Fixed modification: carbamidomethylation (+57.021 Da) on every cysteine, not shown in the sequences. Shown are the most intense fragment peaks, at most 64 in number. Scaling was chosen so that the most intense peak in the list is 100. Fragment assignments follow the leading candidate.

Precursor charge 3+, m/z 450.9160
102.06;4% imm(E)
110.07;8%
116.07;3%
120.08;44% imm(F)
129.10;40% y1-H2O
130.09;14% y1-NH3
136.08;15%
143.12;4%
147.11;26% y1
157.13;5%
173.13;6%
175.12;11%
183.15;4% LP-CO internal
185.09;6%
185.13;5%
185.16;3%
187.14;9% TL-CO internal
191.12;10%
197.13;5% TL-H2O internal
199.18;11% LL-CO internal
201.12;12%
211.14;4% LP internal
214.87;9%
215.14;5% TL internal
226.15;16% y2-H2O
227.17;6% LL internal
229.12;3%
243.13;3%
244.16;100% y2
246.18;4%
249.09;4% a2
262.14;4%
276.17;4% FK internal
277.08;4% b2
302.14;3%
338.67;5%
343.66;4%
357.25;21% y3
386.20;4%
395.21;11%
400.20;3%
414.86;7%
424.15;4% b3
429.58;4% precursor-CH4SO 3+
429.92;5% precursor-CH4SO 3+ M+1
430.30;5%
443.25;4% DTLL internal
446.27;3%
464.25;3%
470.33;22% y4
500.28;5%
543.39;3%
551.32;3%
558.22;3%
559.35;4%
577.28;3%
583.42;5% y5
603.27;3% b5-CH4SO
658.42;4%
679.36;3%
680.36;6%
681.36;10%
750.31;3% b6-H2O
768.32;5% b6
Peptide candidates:
1) M[+15.9949]EFKDTLLLPK (confidence 99%)
PTMs: oxidation on M1; Monoisotopic mass: 1349.7265 Da; Intensity explained: 65%; Bond coverage: 7 of 10; Residues the ladder does not order: M1-E2, K4-T6

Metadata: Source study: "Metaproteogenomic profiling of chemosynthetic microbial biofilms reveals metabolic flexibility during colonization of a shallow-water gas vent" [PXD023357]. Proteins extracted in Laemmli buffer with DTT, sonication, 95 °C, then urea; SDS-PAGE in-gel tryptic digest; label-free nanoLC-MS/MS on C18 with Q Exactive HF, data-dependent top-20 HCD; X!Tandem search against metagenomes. Proteins were digested with trypsin.